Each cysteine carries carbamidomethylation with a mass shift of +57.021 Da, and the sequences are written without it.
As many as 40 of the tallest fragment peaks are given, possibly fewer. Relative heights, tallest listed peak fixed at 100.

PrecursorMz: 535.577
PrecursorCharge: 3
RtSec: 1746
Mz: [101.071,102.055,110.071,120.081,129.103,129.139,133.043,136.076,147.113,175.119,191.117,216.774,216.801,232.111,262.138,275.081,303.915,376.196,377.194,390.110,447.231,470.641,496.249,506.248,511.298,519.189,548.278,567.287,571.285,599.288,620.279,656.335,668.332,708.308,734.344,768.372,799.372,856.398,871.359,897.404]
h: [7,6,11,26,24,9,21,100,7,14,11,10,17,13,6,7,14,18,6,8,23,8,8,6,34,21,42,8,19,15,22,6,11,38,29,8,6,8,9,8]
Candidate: KQEGQYYCTASNR
Est. probability: 0.99
Chemical formula: C66H101N21O24S | Bonds covered: 7 of 12 | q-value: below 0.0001 | Neutral mass: 1603.709 Da | Residues the ladder does not order: K1-Q5, S11-N12
Peaks accounted for:
  136.076 imm. Y
  548.278 y5
  708.308 y6
  734.344 b6
  447.231 y4
  133.043 imm. C(cam)
  571.285 b5
  376.196 y3
  175.119 y1
  871.359 y7
  897.404 b7
  101.071 imm. Q
  102.055 imm. E

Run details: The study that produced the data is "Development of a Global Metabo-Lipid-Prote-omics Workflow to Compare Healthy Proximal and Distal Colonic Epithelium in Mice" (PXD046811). The specimen is from Mus musculus. Sample conditions: genotype: wild type; health: healthy. Digestion enzyme: trypsin. Acquisition: HCD on Q Exactive HF-X.